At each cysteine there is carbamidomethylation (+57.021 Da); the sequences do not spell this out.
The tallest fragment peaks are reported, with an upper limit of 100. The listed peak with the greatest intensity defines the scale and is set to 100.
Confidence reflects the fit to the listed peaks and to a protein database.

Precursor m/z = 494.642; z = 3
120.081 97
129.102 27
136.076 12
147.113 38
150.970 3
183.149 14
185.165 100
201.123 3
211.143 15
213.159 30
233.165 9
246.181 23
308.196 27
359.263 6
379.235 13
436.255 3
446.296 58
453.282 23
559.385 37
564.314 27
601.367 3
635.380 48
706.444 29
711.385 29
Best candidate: VLPPLAGQFISLVK, very high, 99%
Modifications: none
Elemental formula: C72H120N16O17
Bond coverage: 7 of 13
Protein: Putative glutamine transport system permease protein GlnP (PP_5023, Q88D06)
Residues: 247-260
Taxon: Pseudomonas putida
Measured neutral mass: 1480.904 Da
Stretches of unproven order: V1-L2, P3-Q8
Annotated peaks: 147.11 [y1]; 246.18 [y2]; 359.26 [y3]; 446.30 [y4]; 559.39 [y5]; 706.44 [y6]; 635.38 [y12++]; 213.16 [b2]; 129.10 [y1-H2O]; 185.17 [a2]; 183.15 [int. LP-CO]; 201.12 [int. IS]; 211.14 [int. LP]; 308.20 [int. LPP]; 379.24 [int. PPLA]; 436.26 [int. PPLAG]; 564.31 [int. PPLAGQ]; 120.08 [F immonium]

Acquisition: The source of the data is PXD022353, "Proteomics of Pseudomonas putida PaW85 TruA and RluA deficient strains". Sample organism: Pseudomonas putida KT2440. The sample: strain: PaW85 (KT2440 isogenic); material: whole cells; genotype: wild type; medium: M9 glucose + casamino acids; time: mid-log phase. Digest: trypsin. The instrument was LTQ Orbitrap XL.